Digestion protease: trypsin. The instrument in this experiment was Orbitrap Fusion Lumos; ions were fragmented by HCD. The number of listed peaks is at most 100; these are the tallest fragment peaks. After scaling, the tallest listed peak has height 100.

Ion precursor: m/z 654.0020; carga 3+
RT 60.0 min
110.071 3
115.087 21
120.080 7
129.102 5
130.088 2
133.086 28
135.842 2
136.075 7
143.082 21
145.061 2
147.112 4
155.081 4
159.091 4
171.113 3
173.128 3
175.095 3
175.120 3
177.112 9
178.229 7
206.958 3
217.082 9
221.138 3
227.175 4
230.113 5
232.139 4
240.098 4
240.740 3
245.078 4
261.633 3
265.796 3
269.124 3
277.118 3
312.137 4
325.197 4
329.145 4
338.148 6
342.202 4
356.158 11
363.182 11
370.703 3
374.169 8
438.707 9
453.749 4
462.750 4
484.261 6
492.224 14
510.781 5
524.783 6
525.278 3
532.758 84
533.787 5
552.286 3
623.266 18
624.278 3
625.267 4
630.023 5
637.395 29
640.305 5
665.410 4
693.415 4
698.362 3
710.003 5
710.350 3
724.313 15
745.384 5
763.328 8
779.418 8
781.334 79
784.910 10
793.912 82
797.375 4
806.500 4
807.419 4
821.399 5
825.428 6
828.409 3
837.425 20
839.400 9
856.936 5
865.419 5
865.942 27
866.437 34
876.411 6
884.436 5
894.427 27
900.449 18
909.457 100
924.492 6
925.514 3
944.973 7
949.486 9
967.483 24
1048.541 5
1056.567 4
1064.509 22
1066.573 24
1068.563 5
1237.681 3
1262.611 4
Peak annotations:
115.087	a2
143.082	b2
145.061	SG internal
171.113	LG internal
175.120	y1
230.113	b3
232.139	y2
269.124	b4-H2O
312.137	y5++
325.197	PAR internal
329.145	SGSP internal
356.158	b5-H2O
363.182	y3
374.169	b5
438.707	y8-H2O++
492.224	y4
524.783	b12-H2O++
525.278	b12-NH3++
533.787	b12++
623.266	y5
698.362	b8
724.313	y6
745.384	y14++
763.328	y7-H2O
781.334	y7
784.910	y15-H2O++
793.912	y15++
837.425	y16++
856.936	y17-H2O++
865.942	y17++
866.437	b10
876.411	y8-H2O
884.436	b19-H2O++
894.427	y8
900.449	y18-H2O++
909.457	y18++
944.973	y19++
949.486	b11-H2O
967.483	b11
1048.541	b12-H2O
1066.573	b12
1262.611	y12
Leading candidate: AASGSPARPATVLGTMEMGR - 90%
PTMs: none | Elemental formula: C80H138N26O27S2 | Calculated mass: 1958.9666 Da | Matched intensity: 63% | Bonds covered: 17 of 19